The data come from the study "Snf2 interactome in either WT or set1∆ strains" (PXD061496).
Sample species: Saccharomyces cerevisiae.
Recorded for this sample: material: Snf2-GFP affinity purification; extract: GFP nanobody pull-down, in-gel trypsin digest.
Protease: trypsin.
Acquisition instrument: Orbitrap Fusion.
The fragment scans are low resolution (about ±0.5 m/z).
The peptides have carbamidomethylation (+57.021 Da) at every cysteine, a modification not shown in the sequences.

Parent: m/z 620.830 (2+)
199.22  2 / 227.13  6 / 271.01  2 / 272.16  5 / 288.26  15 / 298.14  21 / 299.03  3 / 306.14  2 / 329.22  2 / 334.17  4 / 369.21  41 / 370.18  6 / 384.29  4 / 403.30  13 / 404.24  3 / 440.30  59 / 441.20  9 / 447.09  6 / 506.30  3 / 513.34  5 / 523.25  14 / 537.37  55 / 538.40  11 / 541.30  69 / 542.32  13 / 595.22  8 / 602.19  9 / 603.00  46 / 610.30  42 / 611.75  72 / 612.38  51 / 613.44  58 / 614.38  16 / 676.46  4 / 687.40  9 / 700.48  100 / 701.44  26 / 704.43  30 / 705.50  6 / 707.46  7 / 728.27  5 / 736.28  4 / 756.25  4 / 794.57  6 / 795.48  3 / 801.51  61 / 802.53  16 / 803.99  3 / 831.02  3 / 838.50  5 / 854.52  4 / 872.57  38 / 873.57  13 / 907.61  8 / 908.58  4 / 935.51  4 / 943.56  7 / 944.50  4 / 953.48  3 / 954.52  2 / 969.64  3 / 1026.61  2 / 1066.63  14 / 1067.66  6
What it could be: {"(fo)-TPAAATSPIDIR": "85%", "something unlisted": "15%"}
PTMs: formylation on the N-terminus; Elemental formula: C53H89N15O19; Cleavages seen: 9 of 11; From protein: Transcription regulatory protein SNF2 (SNF2, P22082); Taxon: Saccharomyces cerevisiae; Observed mass: 1239.645 Da; Order not shown by the fragments: T1-P2, P8-I9
Peak assignments: 700.48 -> y6+ | 611.75 -> p-H2O++ | 541.30 -> b6+ | 801.51 -> y7+ | 440.30 -> b5+ | 613.44 -> y5+ | 610.30 -> b7-H2O+ | 369.21 -> b4+ | 872.57 -> y8+ | 701.44 -> y6+ isotope | 298.14 -> b3+ | 802.53 -> y7+ isotope | 614.38 -> y5+ isotope | 288.26 -> y2+ | 1066.63 -> b11+ | 523.25 -> b6-H2O+ | 873.57 -> y8+ isotope | 542.32 -> b6+ isotope | 403.30 -> y3+ | 441.20 -> b5+ isotope | 943.56 -> y9+ | 707.46 -> b8-H2O+ | 370.18 -> b4+ isotope | 227.13 -> b2+ | 1067.66 -> b11+ isotope | 838.50 -> b9+ | 513.34 -> a6+ | 944.50 -> y9+ isotope | 935.51 -> b10-H2O+ | 854.52 -> y8-H2O+ | 404.24 -> y3+ isotope | 953.48 -> b10+ | 954.52 -> b10+ isotope | 199.22 -> a2+